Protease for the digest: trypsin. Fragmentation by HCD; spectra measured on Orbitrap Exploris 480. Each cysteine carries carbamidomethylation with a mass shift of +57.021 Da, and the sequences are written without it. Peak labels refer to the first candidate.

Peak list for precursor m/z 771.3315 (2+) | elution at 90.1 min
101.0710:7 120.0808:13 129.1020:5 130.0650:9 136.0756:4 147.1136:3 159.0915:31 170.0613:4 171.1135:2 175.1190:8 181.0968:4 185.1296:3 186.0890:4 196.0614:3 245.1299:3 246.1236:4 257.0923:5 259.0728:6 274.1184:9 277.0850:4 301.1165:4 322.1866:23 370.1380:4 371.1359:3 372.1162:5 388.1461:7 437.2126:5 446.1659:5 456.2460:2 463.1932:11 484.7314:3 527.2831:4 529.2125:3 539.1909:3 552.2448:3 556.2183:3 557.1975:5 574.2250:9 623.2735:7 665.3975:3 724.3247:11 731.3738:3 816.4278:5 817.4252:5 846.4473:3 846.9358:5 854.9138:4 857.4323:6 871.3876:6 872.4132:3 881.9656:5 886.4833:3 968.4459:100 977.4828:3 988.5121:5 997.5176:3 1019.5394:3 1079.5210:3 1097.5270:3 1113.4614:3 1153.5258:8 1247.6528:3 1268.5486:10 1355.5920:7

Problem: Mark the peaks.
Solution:
y1 +R	175.1190
y2 +F	322.1866
y3 +D	437.2126
y4 +D	552.2448
y5 +A	623.2735
y6 +T	724.3247
y7 +F	871.3876
y8 +P	968.4459
y8++	484.7314
y10 +GQ	1153.5258
y11 +D	1268.5486
y12 +S	1355.5920
b2 +WS	274.1184
b4 +DG	446.1659
b5 +Q	574.2250
b3-H2O	371.1359
b5-H2O	556.2183
b5-NH3	557.1975
a2	246.1236
int GQ	186.0890
int PF	245.1299
int DGQ	301.1165
int SDGQ	388.1461
imm(Q)	101.0710
imm(F)	120.0808
imm(W)	159.0915

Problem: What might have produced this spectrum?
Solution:
  WSDGQPFTADDFR - very likely

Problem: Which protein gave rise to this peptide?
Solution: Substrate-binding component of ABC transporter (pRL110053, Q1M6Y4, Rhizobium johnstonii), residues 127 to 139 (other genes whose proteins hold it: 14).